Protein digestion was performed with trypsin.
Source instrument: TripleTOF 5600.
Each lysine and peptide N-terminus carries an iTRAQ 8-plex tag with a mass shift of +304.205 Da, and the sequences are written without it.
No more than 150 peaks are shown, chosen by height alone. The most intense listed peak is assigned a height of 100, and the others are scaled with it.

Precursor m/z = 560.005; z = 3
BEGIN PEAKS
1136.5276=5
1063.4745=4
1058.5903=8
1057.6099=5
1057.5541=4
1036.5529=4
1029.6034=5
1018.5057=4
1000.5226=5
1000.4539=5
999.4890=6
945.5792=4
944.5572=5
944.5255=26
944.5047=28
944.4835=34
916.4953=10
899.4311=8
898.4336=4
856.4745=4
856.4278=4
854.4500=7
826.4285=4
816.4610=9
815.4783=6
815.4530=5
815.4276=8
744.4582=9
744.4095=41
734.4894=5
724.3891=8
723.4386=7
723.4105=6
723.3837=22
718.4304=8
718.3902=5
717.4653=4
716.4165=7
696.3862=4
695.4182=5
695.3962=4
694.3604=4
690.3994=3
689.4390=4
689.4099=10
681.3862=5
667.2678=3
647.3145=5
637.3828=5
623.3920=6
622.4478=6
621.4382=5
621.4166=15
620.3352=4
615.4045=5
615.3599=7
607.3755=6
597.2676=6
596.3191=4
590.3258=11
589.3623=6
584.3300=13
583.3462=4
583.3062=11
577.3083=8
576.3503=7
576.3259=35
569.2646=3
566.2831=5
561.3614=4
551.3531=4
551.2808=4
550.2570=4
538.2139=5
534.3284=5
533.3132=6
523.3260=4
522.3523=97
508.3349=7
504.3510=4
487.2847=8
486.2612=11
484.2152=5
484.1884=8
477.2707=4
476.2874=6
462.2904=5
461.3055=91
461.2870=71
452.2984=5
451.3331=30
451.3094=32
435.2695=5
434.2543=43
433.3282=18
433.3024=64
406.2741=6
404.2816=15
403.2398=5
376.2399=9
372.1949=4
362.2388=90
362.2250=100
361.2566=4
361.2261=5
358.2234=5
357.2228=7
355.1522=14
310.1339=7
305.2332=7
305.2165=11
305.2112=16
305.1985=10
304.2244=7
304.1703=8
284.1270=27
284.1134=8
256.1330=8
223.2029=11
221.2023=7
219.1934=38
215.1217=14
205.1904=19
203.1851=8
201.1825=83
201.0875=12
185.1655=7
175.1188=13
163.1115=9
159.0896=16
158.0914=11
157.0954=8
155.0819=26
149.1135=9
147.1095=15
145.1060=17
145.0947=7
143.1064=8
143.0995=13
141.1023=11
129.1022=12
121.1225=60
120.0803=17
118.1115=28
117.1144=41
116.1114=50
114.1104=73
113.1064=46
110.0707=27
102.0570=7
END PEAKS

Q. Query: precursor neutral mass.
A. Neutral mass: 1676.993 Da; formula: (m/z − 1.00728) × 3.

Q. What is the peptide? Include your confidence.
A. {"GVPGEAELVAK": "very strong, 99%"}

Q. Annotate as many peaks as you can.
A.
102.0570: Imm-E
113.1064: reporter
114.1104: reporter
116.1114: reporter
117.1144: reporter
118.1115: reporter
121.1225: reporter
284.1270: int. PGE
305.2112: tag ion
362.2388: b(1)
433.3024: a(2)
451.3094: y(1)
461.3055: b(2)
522.3523: y(2)
523.3260: y(7)-H2O++
615.3599: b(4)
621.4166: y(3)
716.4165: a(5)
717.4653: y(4)-NH3
734.4894: y(4)
744.4095: b(5)
815.4783: b(6)
916.4953: a(7)
944.5047: b(7)
1057.6099: b(8)